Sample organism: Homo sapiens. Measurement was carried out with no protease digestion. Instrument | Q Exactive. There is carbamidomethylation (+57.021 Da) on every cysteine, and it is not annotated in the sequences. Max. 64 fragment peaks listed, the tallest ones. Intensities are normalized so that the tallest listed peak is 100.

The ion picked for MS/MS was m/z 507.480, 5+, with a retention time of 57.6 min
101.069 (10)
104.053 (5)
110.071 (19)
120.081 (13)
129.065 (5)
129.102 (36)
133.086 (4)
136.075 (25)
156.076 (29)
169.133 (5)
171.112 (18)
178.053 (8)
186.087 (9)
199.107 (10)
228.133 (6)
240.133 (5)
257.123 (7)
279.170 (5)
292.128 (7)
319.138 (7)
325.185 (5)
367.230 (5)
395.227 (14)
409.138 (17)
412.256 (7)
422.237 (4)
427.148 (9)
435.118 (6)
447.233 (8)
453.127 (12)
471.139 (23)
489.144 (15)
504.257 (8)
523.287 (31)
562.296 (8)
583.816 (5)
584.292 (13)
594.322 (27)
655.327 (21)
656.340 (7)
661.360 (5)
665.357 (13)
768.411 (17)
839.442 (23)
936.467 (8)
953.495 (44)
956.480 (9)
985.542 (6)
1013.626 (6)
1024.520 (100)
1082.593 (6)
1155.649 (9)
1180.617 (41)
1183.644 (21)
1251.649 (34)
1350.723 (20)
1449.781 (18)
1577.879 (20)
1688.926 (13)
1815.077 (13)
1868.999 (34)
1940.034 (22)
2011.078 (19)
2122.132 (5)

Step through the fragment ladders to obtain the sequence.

The precursor sits at m/z 507.480 with charge 5+, so the neutral mass is 2532.364 Da.

Beginning at water plus a proton (19.018), read the y ions from the C-terminus:
y1 156.076: +137.058 = H
y2 319.138: +163.062 = Y
y3 447.233: +128.095 = K
y4 584.292: +137.059 = H
y5 655.327: +71.035 = A
y6 768.411: +113.084 = L/I
y7 839.442: +71.031 = A
y8 953.495: +114.053 = N
y9 1024.520: +71.025 = A
y ion 1180.617: +156.097 = a gap (could be R, or G + V, in either order)
y ion 1251.649: +71.032 = A
y ion 1350.723: +99.074 = V
y ion 1449.781: +99.058 = V
y ion 1577.879: +128.098 = K
y ion 1868.999: +291.120 = a gap (could be Q + Y, in either order)
y ion 1940.034: +71.035 = A
y ion 2011.078: +71.044 = A
Step from the final y ion to the whole peptide (MH+): 522.29 = residues not identified by this step

Beginning at a proton (1.007), read the b ions from the N-terminus:
b2 199.107: +198.100 = a gap (could be P + T, in either order)
b4 395.227: +196.120 = a gap (could be P + V, in either order)
b5 523.287: +128.060 = Q
b6 594.322: +71.035 = A
b7 665.357: +71.035 = A
b9 956.480: +291.123 = a gap (could be Q + Y, in either order)
b11 1183.644: +227.164 = a gap (could be K + V, in either order)

These singly charged ions give only part of the sequence: <198.100><196.120>QAA<291.123>KVVA<156.097>ANALAHKYH. Each L may be isoleucine.

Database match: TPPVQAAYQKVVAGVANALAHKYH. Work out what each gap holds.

198.100 Da is TP, whose residues add up to 198.100.
196.120 Da is PV, whose residues add up to 196.121.
291.123 Da is YQ, whose residues add up to 291.122.
156.097 Da is GV, whose residues add up to 156.090.
Calculated mass 2532.360 Da; observed 2532.364 Da.

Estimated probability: 0.99
Peak assignments:
101.069 → immonium Q
110.071 → immonium H
129.065 → int(AG)
136.075 → immonium Y
156.076 → y1
171.112 → a2
186.087 → int(AN)
199.107 → b2
228.133 → int(VQ)
257.123 → int(ANA)
292.128 → int(YQ)
319.138 → y2
325.185 → int(PVQ)
367.230 → a4
395.227 → b4
422.237 → int(PPVQ)
447.233 → y3
504.257 → y9-NH3²⁺
523.287 → b5
562.296 → y10²⁺
583.816 → b11-NH3²⁺
584.292 → y4
594.322 → b6
655.327 → y5
665.357 → b7
768.411 → y6
839.442 → y7
936.467 → y8-NH3
953.495 → y8
956.480 → b9
1024.520 → y9
1155.649 → a11
1180.617 → y11
1183.644 → b11
1251.649 → y12
1350.723 → y13
1449.781 → y14
1577.879 → y15
1688.926 → y16-NH3
1868.999 → y17
1940.034 → y18
2011.078 → y19
2122.132 → y20-NH3